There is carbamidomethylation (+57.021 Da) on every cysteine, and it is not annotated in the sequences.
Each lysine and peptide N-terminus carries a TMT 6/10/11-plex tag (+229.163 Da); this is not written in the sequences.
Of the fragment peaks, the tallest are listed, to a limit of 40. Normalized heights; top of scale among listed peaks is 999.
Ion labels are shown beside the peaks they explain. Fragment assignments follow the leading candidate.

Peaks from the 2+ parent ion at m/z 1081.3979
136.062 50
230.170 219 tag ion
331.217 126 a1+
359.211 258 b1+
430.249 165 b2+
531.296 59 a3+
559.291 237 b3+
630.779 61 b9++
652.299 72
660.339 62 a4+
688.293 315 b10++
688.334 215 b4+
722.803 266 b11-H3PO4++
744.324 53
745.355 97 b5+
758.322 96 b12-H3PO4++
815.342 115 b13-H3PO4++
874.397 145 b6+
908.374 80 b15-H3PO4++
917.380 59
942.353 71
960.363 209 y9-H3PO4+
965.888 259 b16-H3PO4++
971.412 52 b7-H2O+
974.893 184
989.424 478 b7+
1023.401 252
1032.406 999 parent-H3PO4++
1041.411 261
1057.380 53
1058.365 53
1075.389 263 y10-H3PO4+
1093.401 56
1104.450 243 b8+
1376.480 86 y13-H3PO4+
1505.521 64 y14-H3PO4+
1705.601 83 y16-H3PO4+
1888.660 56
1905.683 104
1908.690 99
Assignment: EAEEGEDDRDS(ph)ANGEDD
Probability: 0.99
Modifications: phosphorylation on S11
Formula: C76[13C]4H122N22[15N]O45P
Theoretical neutral mass: 2160.7807 Da
Share of listed intensity explained: 79%
Protein match: Heterogeneous nuclear ribonucleoproteins C1/C2 (HNRNPC, P07910)
Peptide ends: one end was not made by the enzyme
Residues whose order the peaks leave open: S11-D17

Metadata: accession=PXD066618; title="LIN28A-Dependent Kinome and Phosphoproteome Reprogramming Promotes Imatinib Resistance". Material from Homo sapiens was analysed. Conditions of this sample: material: cells; medium: IMDM with GlutaMAX and 10% fetal bovine serum; extract: pSer/pThr phosphopeptides (Ti4+-IMAC). Proteins were cut into peptides with trypsin. Setup: Q Exactive Plus, HCD.